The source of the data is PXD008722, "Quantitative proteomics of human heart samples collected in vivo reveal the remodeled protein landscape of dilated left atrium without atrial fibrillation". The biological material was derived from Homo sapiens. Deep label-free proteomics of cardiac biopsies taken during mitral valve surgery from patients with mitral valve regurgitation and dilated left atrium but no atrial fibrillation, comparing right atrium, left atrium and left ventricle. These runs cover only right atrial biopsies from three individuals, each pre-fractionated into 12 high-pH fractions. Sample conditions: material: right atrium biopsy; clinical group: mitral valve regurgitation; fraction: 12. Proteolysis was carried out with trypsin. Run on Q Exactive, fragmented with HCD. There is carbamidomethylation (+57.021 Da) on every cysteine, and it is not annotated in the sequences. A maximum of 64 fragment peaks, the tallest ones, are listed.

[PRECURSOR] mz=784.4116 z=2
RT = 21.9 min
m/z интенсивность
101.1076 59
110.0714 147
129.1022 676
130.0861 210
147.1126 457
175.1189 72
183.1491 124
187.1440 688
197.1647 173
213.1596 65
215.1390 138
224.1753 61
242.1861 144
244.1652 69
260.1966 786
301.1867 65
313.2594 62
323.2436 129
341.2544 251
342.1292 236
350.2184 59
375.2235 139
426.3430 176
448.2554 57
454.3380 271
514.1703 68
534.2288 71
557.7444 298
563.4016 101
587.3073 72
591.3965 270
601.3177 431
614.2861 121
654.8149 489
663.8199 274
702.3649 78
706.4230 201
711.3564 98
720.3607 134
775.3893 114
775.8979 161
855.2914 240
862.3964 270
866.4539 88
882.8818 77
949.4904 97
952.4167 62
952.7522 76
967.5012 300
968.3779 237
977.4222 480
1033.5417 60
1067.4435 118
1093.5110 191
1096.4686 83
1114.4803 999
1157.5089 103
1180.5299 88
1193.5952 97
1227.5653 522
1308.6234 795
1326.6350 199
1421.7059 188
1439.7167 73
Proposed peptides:
1. KLVIHDCTPEDIK (confidence 0.99)
Molecular formula: C68H114N18O22S; Theoretical neutral mass: 1566.8076 Da; Mass error: +0.7 ppm; Source protein: Titin (TTN, Q8WZ42); Measured neutral mass: 1566.809 Da
Annotated peaks: y9 at 1114.4803; b11 at 1308.6234; y2 at 260.1966; y1-H2O at 129.1022; y10 at 1227.5653; b11++ at 654.8149; y8 at 977.4222; y1 at 147.1126; y5 at 601.3177; b8 at 967.5012; y9++ at 557.7444; y11++ at 663.8199; b4 at 454.3380; b5 at 591.3965; y7 at 862.3964; b3 at 341.2544; int PED at 342.1292; y1-NH3 at 130.0861; b6 at 706.4230; y11 at 1326.6350; b12 at 1421.7059; a4 at 426.3430; precursor-NH3++ at 775.8979; imm. H at 110.0714; b2 at 242.1861; y3 at 375.2235; y12++ at 720.3607; b3-H2O at 323.2436; y10++ at 614.2861; a5 at 563.4016; b12++ at 711.3564; b10 at 1193.5952; b8-H2O at 949.4904; b7 at 866.4539; y9-H2O at 1096.4686; y6 at 702.3649; y12 at 1439.7167; int HDCT at 514.1703; int LV at 213.1596; a3 at 313.2594; b2-H2O at 224.1753; a1 at 101.1076; int VIH at 350.2184